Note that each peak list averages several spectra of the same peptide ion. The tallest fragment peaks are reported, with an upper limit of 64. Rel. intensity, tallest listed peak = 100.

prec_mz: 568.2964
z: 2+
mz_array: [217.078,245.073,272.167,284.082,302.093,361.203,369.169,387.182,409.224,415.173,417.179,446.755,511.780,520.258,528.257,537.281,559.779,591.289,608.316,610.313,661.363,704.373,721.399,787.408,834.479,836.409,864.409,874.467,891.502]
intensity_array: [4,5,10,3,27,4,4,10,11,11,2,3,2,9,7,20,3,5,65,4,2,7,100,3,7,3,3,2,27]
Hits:
1) DEGILAQHPR 99%
Modifications: none; Elemental formula: C48H78N16O16; Theoretical neutral mass: 1134.5782 Da; Intensity explained: 94%; Residues whose order the peaks leave open: D1-E2, P9-R10
What each peak is: 721.399 -> y6 | 608.316 -> y5 | 302.093 -> b3 | 891.502 -> y8 | 537.281 -> y4 | 409.224 -> y3 | 415.173 -> b4 | 272.167 -> y2 | 387.182 -> a4 | 520.258 -> y4-NH3 | 704.373 -> y6-NH3 | 834.479 -> y7 | 528.257 -> b5 | 245.073 -> b2 | 591.289 -> y5-NH3 | 361.203 -> y6 2+ | 217.078 -> a2 | 284.082 -> b3-H2O | 559.779 -> precursor-NH3 2+ | 864.409 -> b8 | 836.409 -> a8 | 874.467 -> y8-NH3

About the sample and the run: Organism(s): Zea mays. Spectra were acquired by CID fragmentation.